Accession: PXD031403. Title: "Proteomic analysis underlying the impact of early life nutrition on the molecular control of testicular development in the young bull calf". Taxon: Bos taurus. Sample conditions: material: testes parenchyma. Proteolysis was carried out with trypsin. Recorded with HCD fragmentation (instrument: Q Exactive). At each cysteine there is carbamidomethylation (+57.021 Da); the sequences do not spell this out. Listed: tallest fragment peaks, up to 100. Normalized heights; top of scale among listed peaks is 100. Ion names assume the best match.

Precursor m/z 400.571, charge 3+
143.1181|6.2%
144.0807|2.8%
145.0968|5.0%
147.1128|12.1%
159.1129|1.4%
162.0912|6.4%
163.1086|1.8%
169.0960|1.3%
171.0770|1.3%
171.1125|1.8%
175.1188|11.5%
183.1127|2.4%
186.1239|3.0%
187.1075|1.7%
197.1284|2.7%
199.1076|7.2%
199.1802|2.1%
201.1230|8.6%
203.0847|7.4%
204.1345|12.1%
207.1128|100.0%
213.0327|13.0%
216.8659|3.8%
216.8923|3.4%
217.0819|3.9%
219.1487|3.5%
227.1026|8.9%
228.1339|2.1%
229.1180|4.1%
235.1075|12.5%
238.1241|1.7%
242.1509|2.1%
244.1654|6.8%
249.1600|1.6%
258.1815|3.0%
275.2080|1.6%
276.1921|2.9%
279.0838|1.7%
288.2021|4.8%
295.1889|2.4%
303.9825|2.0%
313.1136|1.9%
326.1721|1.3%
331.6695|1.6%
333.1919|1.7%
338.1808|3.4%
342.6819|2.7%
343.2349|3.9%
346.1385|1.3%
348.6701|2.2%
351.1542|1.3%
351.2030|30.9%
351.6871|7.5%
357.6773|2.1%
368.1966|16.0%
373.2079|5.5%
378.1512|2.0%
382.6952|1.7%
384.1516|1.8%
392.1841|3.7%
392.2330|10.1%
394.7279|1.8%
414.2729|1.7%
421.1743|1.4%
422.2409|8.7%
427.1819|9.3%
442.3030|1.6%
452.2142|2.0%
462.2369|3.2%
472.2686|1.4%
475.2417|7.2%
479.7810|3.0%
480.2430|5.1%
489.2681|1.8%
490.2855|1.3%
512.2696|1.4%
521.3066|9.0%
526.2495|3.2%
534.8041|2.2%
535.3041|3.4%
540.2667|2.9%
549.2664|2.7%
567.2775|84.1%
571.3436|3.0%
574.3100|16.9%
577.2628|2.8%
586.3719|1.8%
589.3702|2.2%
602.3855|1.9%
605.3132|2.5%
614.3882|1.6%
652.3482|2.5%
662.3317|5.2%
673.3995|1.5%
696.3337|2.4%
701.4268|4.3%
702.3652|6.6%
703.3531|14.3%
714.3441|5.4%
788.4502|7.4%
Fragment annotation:
m/z 147.1128: y1+ +K
m/z 275.2080: y2+ +K
m/z 602.3855: y5+ +EVV
m/z 788.4502: y7+ +GE
m/z 394.7279: y7++
m/z 479.7810: y9++ +GI
m/z 242.1509: b2+ +LQ
m/z 258.1815: y2-NH3+
m/z 534.8041: y10-H2O++
Interpretation: LQGIGEEVVKK
Confidence: 0.90
Runners-up: none close
PTMs: none
Molecular formula: C53H94N14O17
Order not shown by the fragments: L1-Q2, G3-I4, G5-E6, E7-V9
Another precursor seems to contribute: M(+15.99)MVAGFK [z=2] - b2+ 279.0838, y3+ 351.2030, b3+ 378.1512, y4+ 422.2409, y5+ 521.3066, y6+ 652.3482